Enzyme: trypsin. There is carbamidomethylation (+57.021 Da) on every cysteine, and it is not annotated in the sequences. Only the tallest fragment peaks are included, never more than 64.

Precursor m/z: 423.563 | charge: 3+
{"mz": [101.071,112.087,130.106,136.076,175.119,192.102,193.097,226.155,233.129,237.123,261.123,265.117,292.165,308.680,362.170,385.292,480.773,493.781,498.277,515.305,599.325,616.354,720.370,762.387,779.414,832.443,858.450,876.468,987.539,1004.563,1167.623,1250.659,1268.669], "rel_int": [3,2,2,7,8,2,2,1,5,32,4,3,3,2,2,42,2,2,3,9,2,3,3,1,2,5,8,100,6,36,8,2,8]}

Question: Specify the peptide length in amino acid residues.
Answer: 10 amino acid residues.

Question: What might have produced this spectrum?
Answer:
#1 TYKPYTPSRR (prob. 99%)

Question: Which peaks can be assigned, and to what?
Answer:
imm R-NH3: 112.087
imm Y: 136.076
y1: 175.119
int KP: 226.155
int PY-CO: 233.129
a2: 237.123
int PY: 261.123
b2: 265.117
int YK: 292.165
y5(2+): 308.680
int PYT: 362.170
y8-H2O(2+): 493.781
y4-NH3: 498.277
y4: 515.305
y5-NH3: 599.325
y5: 616.354
y6-NH3: 762.387
y6: 779.414
y7-H2O: 858.450
y7: 876.468
y8-NH3: 987.539
y8: 1004.563
y9: 1167.623
p: 1268.669